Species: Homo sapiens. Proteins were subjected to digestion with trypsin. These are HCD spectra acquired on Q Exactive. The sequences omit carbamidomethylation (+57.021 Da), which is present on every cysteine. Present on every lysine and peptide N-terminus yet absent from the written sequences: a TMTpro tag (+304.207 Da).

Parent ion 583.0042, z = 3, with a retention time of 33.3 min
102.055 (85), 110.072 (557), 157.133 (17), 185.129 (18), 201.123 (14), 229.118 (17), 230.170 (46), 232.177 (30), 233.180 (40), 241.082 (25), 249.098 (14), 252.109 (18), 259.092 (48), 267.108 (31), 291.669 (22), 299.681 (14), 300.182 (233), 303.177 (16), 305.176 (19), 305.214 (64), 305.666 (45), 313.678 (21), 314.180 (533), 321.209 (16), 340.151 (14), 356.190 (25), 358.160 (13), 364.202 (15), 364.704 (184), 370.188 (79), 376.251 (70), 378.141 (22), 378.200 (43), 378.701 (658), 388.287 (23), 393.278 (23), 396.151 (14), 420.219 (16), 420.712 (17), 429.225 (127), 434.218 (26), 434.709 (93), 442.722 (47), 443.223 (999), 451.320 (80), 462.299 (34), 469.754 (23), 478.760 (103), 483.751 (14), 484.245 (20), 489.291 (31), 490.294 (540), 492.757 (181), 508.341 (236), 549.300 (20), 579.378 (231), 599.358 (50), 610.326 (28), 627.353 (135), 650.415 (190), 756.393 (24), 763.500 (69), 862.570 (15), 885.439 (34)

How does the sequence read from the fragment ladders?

With a charge of 3+, the precursor at m/z 583.0042 amounts to 1745.991 Da as a neutral molecule.

y ions read from the C-terminal end; the starting point is water plus a proton (19.018):
y1 451.320: +432.302 = K(+304.21)
y2 508.341: +57.021 = G
y3 579.378: +71.037 = A
y4 650.415: +71.037 = A
y5 763.500: +113.085 = L/I
y6 862.570: +99.070 = V
Intact peptide (MH+) less the final y ion: 884.43 = a gap that this step does not resolve

b-ion series, N-terminus onward, starting at 1.007 (a proton):
b1 376.251: +375.244 = A with the terminal +304.21
b2 490.294: +114.043 = N
b3 627.353: +137.059 = H
b4 756.393: +129.040 = E
b5 885.439: +129.046 = E

The sequence assigned to this spectrum is ANHEEVLAAGK, and its computed mass is 1745.992 Da. The ladders do not distinguish L from I.

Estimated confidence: 0.99
Ion assignments: {"E immonium": 102.055, "H immonium": 110.072, "internal LA-CO": 157.133, "internal LA": 185.129, "internal EV-CO": 201.123, "internal EV": 229.118, "internal EE-H2O": 241.082, "internal HE-H2O": 249.098, "internal NH": 252.109, "internal EE": 259.092, "internal HE": 267.108, "b(3)-H2O^2": 305.176, "tag ion": 305.214, "b(3)-NH3^2": 305.666, "b(3)^2": 314.180, "internal EEV-H2O": 340.151, "internal EEV": 358.160, "b(4)-NH3^2": 370.188, "b(1)": 376.251, "internal HEE-H2O": 378.141, "b(4)^2": 378.701, "internal HEE": 396.151, "b(5)-H2O^2": 434.218, "b(5)-NH3^2": 434.709, "b(5)^2": 443.223, "y(1)": 451.320, "a(2)": 462.299, "b(6)-H2O^2": 483.751, "b(6)-NH3^2": 484.245, "b(2)": 490.294, "b(6)^2": 492.757, "y(2)": 508.341, "b(7)^2": 549.300, "y(3)": 579.378, "a(3)": 599.358, "b(3)-NH3": 610.326, "b(3)": 627.353, "y(4)": 650.415, "b(4)": 756.393, "y(5)": 763.500, "y(6)": 862.570, "b(5)": 885.439}